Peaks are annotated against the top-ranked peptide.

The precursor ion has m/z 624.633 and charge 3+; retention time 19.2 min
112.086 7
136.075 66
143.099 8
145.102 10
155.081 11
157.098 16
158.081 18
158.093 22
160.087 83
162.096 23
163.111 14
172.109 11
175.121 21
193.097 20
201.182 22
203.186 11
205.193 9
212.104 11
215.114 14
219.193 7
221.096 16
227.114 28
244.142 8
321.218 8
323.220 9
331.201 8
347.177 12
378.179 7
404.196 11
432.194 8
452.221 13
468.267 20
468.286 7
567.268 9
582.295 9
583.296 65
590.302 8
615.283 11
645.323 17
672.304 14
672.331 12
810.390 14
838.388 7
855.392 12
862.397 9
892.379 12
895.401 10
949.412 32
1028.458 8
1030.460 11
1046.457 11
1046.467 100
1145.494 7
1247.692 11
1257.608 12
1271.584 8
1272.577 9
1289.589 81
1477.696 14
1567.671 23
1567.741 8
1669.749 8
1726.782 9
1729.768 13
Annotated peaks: 175.121 -> y1 +R, 452.221 -> y4 +GYG, 615.283 -> y5 +Y, 672.304 -> y6 +G, 892.379 -> y8 +GY, 949.412 -> y9 +G, 1046.467 -> y10 +P, 1289.589 -> y12 +SR, 468.267 -> b1 +(+304.21)-Y, 583.296 -> b2 +D, 1257.608 -> b9, 1477.696 -> b11 +YG, 158.093 -> y1-NH3, 215.114 -> y2-NH3, 378.179 -> y3-NH3, 1271.584 -> y12-H2O, 1272.577 -> y12-NH3, 155.081 -> PG internal, 112.086 -> immonium R-NH3, 136.075 -> immonium Y
Peptide call: (+304.21)-YDSRPGGYGYGYGR - 99%
Mods: an iTRAQ 8-plex tag on the N-terminus
Calculated monoisotopic mass: 1870.8905 Da
Explained intensity: 48%
Observed mass: 1870.877 Da
Order not fixed by the main ion series: S3-R4, G7-Y8, Y12-G13

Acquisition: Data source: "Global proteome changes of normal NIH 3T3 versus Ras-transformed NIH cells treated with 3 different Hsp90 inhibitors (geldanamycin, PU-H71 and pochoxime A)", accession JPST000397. In terms of species, the sample is from Mus musculus. Recorded for this sample: material: cultured fibroblast cells; time: 24 h treatment; medium: DMEM with 10% fetal bovine serum; mixed in run: normal NIH-3T3 and Ras-transformed NIH-3T3 cells treated with vehicle (DMSO), geldanamycin, PU-H71 or pochoxime A. Digestion was done with trypsin. Spectra were acquired on TripleTOF 5600.